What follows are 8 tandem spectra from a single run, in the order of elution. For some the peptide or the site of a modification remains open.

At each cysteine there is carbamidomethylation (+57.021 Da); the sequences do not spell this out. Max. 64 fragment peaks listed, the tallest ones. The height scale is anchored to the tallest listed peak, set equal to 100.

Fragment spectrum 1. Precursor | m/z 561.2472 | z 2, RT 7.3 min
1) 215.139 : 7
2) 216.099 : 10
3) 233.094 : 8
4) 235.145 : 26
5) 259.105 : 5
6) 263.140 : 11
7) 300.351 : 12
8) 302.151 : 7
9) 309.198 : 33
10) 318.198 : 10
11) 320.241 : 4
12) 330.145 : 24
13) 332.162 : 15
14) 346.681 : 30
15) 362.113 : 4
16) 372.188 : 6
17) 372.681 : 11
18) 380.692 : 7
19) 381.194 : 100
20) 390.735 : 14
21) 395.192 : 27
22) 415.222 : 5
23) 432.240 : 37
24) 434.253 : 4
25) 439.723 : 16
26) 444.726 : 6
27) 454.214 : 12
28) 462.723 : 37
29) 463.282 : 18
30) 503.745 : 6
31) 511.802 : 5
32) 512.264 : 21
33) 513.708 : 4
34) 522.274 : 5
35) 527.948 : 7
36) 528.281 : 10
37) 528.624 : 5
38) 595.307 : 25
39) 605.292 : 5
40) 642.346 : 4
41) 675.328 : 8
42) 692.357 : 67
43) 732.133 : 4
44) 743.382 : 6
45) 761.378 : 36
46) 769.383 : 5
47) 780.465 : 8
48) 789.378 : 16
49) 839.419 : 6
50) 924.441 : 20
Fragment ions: 318.198 y2 | 432.240 y3 | 595.307 y4 | 692.357 y5 | 346.681 y5²⁺ | 263.140 b2 | 675.328 y5-NH3 | 761.378 y6-H3PO4 | 381.194 y6-H3PO4²⁺ | 924.441 y7-H3PO4 | 462.723 y7-H3PO4²⁺ | 332.162 b3-H3PO4 | 235.145 a2 | 512.264 precursor-H3PO4²⁺
Potential peptides: {"VYS[Phospho]PYNHR[Label:13C(6)]": 0.99}

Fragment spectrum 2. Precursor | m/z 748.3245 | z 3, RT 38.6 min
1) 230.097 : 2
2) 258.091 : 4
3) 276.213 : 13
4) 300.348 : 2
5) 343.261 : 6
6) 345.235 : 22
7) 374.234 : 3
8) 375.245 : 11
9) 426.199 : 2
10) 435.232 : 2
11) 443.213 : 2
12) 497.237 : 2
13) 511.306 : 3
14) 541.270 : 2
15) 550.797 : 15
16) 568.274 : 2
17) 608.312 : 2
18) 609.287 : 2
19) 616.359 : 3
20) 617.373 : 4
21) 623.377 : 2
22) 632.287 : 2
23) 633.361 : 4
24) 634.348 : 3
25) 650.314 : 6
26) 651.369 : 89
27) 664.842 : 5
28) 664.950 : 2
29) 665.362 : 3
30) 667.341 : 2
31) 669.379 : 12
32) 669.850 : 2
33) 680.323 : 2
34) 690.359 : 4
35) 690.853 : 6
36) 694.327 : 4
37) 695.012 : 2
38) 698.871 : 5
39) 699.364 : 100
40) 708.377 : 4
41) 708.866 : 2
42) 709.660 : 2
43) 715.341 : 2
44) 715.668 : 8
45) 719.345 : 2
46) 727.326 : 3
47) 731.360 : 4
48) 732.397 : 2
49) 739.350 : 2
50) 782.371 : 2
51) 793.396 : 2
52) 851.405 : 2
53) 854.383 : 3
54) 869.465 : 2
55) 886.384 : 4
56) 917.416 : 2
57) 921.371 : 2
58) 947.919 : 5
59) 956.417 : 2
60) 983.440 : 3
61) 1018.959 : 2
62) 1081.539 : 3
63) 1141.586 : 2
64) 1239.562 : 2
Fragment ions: 375.245 y3 | 617.373 y5 | 732.397 y6 | 869.465 y7 | 435.232 y7²⁺ | 1081.539 y9 | 541.270 y9²⁺ | 886.384 y15²⁺ | 854.383 y15-CH4SO²⁺ | 956.417 y17-H3PO4²⁺ | 374.234 b4-H3PO4 | 917.416 b9-H3PO4 | 715.668 precursor-H3PO4³⁺
Potential peptides: {"K[Label:2H(4)]TAS[Phospho]PEDSDM[Oxidation]PDHDLEPPR[Label:13C(6)]": 0.80}

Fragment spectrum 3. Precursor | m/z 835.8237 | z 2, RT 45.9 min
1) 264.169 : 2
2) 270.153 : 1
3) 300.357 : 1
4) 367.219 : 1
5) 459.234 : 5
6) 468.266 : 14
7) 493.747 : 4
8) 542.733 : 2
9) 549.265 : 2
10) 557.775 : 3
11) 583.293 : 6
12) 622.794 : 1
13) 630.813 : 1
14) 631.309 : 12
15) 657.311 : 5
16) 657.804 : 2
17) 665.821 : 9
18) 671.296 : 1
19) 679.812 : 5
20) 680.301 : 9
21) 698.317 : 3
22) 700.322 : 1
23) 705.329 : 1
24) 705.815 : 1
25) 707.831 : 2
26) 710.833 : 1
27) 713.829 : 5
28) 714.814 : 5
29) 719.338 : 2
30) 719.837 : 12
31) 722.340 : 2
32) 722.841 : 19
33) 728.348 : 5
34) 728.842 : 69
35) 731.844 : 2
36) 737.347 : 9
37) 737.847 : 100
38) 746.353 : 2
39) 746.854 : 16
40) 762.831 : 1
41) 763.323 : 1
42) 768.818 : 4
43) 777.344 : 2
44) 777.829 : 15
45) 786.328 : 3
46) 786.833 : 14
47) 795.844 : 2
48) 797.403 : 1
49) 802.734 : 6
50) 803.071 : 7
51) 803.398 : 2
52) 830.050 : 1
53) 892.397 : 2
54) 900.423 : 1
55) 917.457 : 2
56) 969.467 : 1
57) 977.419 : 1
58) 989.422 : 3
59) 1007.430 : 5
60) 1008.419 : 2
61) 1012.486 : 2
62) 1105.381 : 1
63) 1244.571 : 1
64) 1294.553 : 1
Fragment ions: 367.219 y2 | 468.266 y3 | 583.293 y4 | 698.317 y5 | 917.457 y7 | 459.234 y7²⁺ | 542.733 y8²⁺ | 680.301 y10²⁺ | 900.423 y7-NH3 | 493.747 y8-H3PO4²⁺ | 557.775 y9-H3PO4²⁺ | 631.309 y10-H3PO4²⁺ | 671.296 y10-H2O²⁺ | 714.814 y11-H3PO4²⁺ | 786.833 precursor-H3PO4²⁺
Potential peptides: {"GSS[Phospho]FQS[Phospho]GR[Label:13C(6)]DDTWR[Label:13C(6)]": 0.60}

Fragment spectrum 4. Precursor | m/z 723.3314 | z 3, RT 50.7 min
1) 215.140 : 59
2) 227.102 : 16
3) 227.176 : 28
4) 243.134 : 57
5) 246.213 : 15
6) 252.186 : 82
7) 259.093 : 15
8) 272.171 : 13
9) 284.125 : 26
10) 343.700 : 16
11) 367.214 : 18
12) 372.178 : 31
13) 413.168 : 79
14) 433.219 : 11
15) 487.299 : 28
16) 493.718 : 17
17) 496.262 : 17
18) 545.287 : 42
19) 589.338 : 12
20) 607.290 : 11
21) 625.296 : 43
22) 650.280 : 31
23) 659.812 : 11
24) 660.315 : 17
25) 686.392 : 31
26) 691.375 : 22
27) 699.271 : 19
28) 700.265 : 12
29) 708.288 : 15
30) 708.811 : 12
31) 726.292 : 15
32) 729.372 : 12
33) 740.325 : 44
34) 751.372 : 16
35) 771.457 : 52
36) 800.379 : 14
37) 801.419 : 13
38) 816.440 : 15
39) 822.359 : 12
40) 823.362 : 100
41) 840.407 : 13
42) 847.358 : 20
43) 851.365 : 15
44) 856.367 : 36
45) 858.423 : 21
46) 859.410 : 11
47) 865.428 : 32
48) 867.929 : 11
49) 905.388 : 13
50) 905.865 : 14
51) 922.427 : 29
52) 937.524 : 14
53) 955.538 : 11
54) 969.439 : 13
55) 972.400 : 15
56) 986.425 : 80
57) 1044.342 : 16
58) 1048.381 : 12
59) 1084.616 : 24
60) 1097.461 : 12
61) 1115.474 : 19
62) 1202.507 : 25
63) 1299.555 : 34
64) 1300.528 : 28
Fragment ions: 252.186 y2 | 367.214 y3 | 496.262 y4 | 625.296 y5 | 740.325 y6 | 699.271 y11²⁺ | 227.176 b2 | 771.457 b7 | 955.538 b9 | 607.290 y5-H2O | 823.362 y7-H3PO4 | 986.425 y8-H3PO4 | 493.718 y8-H3PO4²⁺ | 1115.474 y9-H3PO4 | 1202.507 y10-H3PO4 | 1299.555 y11-H3PO4 | 650.280 y11-H3PO4²⁺ | 856.367 y15-H3PO4²⁺ | 922.427 y16-H3PO4²⁺ | 937.524 b9-H2O | 227.102 internal EP | 246.213 internal LK[Label:2H(4)] | 259.093 internal EE | 284.125 internal PGE | 413.168 internal PGEE
Potential peptides: {"LLK[Label:2H(4)]PGEEPSEYT[Phospho]DEEDTK[Label:2H(4)]": 0.99}

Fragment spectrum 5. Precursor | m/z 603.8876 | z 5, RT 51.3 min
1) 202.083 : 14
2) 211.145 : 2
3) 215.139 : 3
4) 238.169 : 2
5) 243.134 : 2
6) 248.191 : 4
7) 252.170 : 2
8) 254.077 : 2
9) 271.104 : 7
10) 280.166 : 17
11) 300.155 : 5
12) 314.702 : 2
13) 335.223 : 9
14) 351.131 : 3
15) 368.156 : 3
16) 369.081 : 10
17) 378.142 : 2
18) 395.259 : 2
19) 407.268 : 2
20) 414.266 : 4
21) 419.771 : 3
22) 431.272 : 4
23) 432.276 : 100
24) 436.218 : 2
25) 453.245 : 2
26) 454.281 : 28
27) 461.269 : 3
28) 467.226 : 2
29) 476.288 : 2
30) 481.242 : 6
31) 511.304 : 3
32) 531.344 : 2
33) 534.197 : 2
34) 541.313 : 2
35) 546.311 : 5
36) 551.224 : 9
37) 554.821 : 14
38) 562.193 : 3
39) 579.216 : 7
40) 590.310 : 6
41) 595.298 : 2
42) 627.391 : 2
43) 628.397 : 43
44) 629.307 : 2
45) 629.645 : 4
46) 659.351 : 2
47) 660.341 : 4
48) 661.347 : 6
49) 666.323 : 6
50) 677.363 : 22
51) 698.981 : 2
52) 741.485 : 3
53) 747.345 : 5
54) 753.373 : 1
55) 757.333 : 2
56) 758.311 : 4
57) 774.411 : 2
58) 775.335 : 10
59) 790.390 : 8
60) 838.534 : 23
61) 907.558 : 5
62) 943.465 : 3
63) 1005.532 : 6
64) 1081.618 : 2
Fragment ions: 248.191 y2 | 395.259 y3 | 753.373 y6 | 1081.618 y9 | 541.313 y9²⁺ | 461.269 b5 | 590.310 b6 | 661.347 b7 | 790.390 b8 | 943.465 y16-H3PO4²⁺
Potential peptides: {"K[Label:2H(4)]GAAEEAELEDS[Phospho]DDEEK[Label:2H(4)]PVK[Label:2H(4)]QDDFPK[Label:2H(4)]": 0.90}

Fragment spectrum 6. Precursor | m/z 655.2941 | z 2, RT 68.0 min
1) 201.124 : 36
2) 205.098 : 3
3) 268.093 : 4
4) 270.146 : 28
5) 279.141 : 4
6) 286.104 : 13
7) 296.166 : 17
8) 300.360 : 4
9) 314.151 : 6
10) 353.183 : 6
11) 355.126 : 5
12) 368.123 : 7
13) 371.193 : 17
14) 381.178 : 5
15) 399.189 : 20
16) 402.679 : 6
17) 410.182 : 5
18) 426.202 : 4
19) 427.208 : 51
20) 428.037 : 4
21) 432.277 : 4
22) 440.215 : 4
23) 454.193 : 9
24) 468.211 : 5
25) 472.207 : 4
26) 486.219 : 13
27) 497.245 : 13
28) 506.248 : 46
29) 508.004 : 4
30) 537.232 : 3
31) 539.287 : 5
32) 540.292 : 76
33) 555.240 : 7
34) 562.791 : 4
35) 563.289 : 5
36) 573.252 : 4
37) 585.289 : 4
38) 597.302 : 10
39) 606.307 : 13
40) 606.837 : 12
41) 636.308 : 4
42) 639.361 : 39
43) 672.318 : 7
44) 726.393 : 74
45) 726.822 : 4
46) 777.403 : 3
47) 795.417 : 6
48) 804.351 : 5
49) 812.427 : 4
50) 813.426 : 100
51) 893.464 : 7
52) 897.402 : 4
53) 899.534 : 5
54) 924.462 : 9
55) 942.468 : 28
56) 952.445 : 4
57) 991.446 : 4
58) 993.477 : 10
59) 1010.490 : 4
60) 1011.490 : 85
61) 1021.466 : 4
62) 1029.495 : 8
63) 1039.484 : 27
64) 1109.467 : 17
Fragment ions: 296.166 y2 | 427.208 y3 | 540.292 y4 | 639.361 y5 | 726.393 y6 | 813.426 y7 | 942.468 y8 | 1109.467 y9 | 555.240 y9²⁺ | 201.124 b2 | 368.123 b3 | 279.141 y2-NH3 | 410.182 y3-NH3 | 795.417 y7-H2O | 924.462 y8-H2O | 1011.490 y9-H3PO4 | 506.248 y9-H3PO4²⁺ | 562.791 y10-H3PO4²⁺ | 270.146 b3-H3PO4 | 399.189 b4-H3PO4 | 486.219 b5-H3PO4 | 573.252 b6-H3PO4 | 672.318 b7-H3PO4 | 606.307 precursor-H3PO4²⁺ | 563.289 y10-H3PO4²⁺ iso1
Potential peptides: {"SLS[Phospho]ESSVIMDR[Label:13C(6)]": 0.99}

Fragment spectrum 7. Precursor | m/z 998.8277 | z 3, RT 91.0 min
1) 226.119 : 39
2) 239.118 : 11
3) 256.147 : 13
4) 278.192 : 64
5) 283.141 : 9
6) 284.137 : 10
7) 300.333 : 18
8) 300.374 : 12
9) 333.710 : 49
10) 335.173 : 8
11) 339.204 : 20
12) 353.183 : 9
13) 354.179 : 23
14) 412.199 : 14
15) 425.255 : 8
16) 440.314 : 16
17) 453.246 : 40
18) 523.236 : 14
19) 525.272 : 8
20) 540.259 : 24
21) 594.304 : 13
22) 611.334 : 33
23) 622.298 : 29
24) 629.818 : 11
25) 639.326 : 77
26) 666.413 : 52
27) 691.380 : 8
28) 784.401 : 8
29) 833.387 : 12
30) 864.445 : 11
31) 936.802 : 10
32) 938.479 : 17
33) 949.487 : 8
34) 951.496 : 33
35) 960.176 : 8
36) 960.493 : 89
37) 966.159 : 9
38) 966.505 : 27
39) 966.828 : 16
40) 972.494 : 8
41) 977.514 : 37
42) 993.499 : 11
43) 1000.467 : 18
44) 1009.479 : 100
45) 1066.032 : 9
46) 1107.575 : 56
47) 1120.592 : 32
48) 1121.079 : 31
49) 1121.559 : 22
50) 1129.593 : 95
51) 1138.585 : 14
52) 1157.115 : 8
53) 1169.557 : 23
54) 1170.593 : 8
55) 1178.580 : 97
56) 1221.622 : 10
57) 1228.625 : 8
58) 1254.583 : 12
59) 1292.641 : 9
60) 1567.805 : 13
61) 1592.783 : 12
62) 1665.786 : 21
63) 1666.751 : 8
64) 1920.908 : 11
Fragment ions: 278.192 y2 | 440.314 y3 | 666.413 y5 | 333.710 y5²⁺ | 525.272 y8²⁺ | 1665.786 y14 | 833.387 y14²⁺ | 1920.908 y17 | 1009.479 y18²⁺ | 1066.032 y19²⁺ | 1178.580 y21²⁺ | 936.802 y26³⁺ | 284.137 b2 | 412.199 b3 | 540.259 b5 | 639.326 b6 | 864.445 b8 | 977.514 b9 | 1567.805 y14-H3PO4 | 784.401 y14-H3PO4²⁺ | 1000.467 y18-H2O²⁺ | 1121.559 y20-NH3²⁺ | 1129.593 y21-H3PO4²⁺ | 1169.557 y21-H2O²⁺ | 523.236 b5-NH3 | 622.298 b6-NH3 | 960.493 b9-NH3 | 256.147 a2 | 611.334 a6 | 966.159 precursor-H3PO4³⁺ | 226.119 internal PQ | 283.141 internal PQG | 339.204 internal PQL | 353.183 internal PPSA | 354.179 internal PQGA | 453.246 internal PQGAV
Potential peptides: {"WPQGAVPQLPPSAPATSEMTTT[Phospho]PER[Label:13C(6)]PR[Label:13C(6)]": 0.50, "WPQGAVPQLPPSAPATS[Phospho]EMTTTPER[Label:13C(6)]PR[Label:13C(6)]": 0.15, "WPQGAVPQLPPSAPATSEMT[Phospho]TTPER[Label:13C(6)]PR[Label:13C(6)]": 0.10, "WPQGAVPQLPPSAPAT[Phospho]SEMTTTPER[Label:13C(6)]PR[Label:13C(6)]": 0.05}
Localization is not certain.

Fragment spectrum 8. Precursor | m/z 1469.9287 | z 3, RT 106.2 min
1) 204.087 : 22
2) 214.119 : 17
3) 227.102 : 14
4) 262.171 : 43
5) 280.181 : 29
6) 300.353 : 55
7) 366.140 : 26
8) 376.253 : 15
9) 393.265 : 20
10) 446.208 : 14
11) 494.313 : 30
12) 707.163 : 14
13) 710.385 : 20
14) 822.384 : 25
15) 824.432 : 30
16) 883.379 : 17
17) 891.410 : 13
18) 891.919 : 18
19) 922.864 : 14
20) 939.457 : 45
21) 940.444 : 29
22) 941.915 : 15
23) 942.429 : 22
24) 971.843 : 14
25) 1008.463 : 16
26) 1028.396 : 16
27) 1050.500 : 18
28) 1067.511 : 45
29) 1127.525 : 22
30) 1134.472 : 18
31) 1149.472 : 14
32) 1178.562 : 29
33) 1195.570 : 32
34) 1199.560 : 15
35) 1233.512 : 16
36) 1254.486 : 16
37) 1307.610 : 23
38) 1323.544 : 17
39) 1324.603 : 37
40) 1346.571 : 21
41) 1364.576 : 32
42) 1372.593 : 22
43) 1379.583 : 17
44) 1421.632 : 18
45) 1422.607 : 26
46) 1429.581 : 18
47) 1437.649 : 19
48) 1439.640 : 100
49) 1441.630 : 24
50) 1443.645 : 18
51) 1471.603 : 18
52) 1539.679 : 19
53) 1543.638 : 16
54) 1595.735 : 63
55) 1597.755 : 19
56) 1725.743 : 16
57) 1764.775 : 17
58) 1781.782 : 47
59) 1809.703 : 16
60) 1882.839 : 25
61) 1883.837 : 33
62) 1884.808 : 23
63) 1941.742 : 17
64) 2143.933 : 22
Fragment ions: 280.181 y2 | 393.265 y3 | 494.313 y4 | 710.385 y6 | 824.432 y7 | 939.457 y8 | 1067.511 y9 | 1195.570 y10 | 1324.603 y11 | 1439.640 y12 | 1595.735 y14 | 1781.782 y16 | 891.410 y16²⁺ | 1882.839 y17 | 941.915 y17²⁺ | 214.119 b2 | 262.171 y2-H2O | 1050.500 y9-NH3 | 1178.562 y10-NH3 | 1307.610 y11-NH3 | 1421.632 y12-H2O | 1422.607 y12-NH3 | 1764.775 y16-NH3 | 446.208 b4-H3PO4 | 822.384 b7-H3PO4 | 1429.581 b12-H3PO4 | 891.919 y16²⁺ iso1 | 1883.837 y17 iso1
Potential peptides: {"NVS[Phospho]YK[Label:2H(4)]EDDDFETDS[Phospho]DDLIEMTGEGVDEQQDNSETIEK[Label:2H(4)]": 0.35, "NVS[Phospho]YK[Label:2H(4)]EDDDFET[Phospho]DSDDLIEMTGEGVDEQQDNSETIEK[Label:2H(4)]": 0.30, "NVSYK[Label:2H(4)]EDDDFET[Phospho]DS[Phospho]DDLIEMTGEGVDEQQDNSETIEK[Label:2H(4)]": 0.20}
Localization is not certain.

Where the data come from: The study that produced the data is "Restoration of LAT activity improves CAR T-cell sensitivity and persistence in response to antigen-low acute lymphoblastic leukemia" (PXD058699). Material from Homo sapiens was analysed. Experimental condition: strain: Jurkat (CD22BBz CAR clone) co-incubated with NALM6; material: cells; time: 15 min co-incubation; extract: phosphopeptides (TiO2 and Fe-NTA enrichment); fraction: high pH fraction 6. Digestion of the proteins employed trypsin. Which instrument and fragmentation? Q Exactive HF-X and HCD.